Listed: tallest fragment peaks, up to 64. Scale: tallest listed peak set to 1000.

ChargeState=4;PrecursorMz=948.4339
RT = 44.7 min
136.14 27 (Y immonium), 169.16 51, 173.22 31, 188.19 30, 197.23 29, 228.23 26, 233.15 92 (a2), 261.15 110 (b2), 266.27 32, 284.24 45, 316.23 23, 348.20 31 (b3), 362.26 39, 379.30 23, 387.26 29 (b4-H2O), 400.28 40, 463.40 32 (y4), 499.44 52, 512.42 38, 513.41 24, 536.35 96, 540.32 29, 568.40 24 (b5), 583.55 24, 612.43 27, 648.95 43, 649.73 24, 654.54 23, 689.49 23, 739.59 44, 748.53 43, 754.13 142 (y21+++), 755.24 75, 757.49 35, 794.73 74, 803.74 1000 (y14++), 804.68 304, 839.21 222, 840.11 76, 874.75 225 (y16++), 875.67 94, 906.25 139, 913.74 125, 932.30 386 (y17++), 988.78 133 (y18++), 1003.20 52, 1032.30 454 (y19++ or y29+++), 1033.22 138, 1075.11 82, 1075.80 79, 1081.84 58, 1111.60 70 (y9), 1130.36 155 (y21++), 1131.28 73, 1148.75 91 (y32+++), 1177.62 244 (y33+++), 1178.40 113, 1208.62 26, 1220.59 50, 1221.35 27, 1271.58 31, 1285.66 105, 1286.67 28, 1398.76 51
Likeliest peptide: MESGYESSERNSSSPVSLDAAPPDSVN(+0.98)VYRDQSTK 35%; MESGYESSERNSSSPVSLDAAPPDSVNVYRDQ(+0.98)STK 30%; MESGYESSERNSSSPVSLDAAPPDSVNVYRDQSTK picked at isotope +1 10%

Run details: This sample is of Mus musculus origin. Sample conditions: strain: TX1072 female embryonic stem cell line or derived clone; material: embryonic stem cell nuclear extract; extract: anti-FLAG immunoprecipitation, on-bead digest. The peptides come from proteins digested with trypsin. Acquisition details: instrument Orbitrap Fusion, fragmentation HCD. Fragment masses are of low resolution, good to about 0.5 m/z.